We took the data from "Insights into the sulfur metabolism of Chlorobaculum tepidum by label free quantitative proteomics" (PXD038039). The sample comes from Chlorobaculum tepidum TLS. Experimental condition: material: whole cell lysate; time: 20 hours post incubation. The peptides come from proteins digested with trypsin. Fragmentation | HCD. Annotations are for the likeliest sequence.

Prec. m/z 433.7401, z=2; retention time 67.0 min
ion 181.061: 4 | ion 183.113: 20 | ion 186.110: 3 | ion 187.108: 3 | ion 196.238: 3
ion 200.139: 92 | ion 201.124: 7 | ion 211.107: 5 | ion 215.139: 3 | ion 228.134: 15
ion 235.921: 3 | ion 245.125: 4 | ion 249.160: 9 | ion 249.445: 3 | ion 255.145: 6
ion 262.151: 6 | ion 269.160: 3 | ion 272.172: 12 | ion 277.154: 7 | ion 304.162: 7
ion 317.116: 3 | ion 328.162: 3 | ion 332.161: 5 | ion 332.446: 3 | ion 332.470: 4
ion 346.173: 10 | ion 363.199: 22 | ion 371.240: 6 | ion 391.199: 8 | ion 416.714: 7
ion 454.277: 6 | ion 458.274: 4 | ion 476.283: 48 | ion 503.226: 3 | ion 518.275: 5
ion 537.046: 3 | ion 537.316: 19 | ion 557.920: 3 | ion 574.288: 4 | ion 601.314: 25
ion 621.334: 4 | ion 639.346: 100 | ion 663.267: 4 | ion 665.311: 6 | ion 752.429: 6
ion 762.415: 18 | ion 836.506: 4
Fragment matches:
262.151  y2
363.199  y3
476.283  y4
639.346  y5
752.429  y6
228.134  b2
391.199  b3
245.125  y2-NH3
346.173  y3-NH3
458.274  y4-H2O
621.334  y5-H2O
211.107  b2-NH3
200.139  a2
215.139  int(LT)
249.160  int(LY-CO)
277.154  int(LY)
Putative IDs:
#1 NLYLTSR: high, 99%
Molecular formula: C38H63N11O12
Monoisotopic mass: 865.4658 Da
Matched intensity: 62%
From protein: Ferrous iron transport protein B (feoB-1, Q8KBP3)
Location: 114-120
Organism: Chlorobaculum tepidum
Measured neutral mass: 865.466 Da